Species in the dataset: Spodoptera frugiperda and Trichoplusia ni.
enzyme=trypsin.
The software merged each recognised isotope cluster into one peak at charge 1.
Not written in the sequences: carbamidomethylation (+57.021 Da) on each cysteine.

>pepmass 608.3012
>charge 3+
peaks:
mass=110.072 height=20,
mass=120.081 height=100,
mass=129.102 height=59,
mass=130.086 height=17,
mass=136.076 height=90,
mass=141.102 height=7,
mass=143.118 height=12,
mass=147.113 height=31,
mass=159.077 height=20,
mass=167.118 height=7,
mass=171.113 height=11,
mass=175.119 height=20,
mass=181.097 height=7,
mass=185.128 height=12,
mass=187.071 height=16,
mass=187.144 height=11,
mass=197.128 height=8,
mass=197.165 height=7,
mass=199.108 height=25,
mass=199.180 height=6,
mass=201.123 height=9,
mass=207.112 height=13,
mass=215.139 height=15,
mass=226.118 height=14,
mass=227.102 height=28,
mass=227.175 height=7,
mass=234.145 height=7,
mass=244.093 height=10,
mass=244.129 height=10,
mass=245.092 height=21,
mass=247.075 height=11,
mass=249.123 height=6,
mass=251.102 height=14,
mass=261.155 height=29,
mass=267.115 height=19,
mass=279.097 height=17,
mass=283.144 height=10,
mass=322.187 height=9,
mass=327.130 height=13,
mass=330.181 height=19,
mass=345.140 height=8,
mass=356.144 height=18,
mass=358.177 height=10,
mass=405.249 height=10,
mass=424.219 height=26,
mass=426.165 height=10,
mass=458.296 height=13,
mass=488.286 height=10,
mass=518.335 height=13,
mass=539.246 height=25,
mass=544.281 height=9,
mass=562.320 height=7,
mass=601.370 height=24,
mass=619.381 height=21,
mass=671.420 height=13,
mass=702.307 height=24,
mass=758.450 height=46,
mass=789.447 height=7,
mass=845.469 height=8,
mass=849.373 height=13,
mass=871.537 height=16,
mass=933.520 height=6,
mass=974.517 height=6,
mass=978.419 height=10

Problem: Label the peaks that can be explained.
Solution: y1 (147.113), y2 (261.155), y3 (424.219), y4 (539.246), y5 (702.307), y6 (849.373), y7 (978.419), b3 (405.249), b4 (518.335), b5 (619.381), b7 (845.469), b8 (974.517), y1-H2O (129.102), y1-NH3 (130.086), y2-NH3 (244.129), b5-H2O (601.370), int. TP-CO (171.113), int. TP-H2O (181.097), int. LT-CO (187.144), int. LT-H2O (197.128), int. TP (199.108), int. LL-CO (199.180), int. LT (215.139), int. PE (227.102), int. LL (227.175), int. YD-CO (251.102), int. YD (279.097), int. PEE (356.144), int. FYD (426.165), imm. F (120.081), imm. Y (136.076)

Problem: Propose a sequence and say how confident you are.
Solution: KYLLTPEEFYDYNK
Estimated probability: 99%

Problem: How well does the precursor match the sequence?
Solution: The error is -0.4 ppm, given a calculated m/z of 608.3014.

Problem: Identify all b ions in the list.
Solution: b3, b4, b5, b7 and b8.

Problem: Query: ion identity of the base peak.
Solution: Assignment for m/z 120.081: imm. F, i.e. the immonium ion of phenylalanine.

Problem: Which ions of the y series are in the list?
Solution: y1, y2, y3, y4, y5, y6 and y7.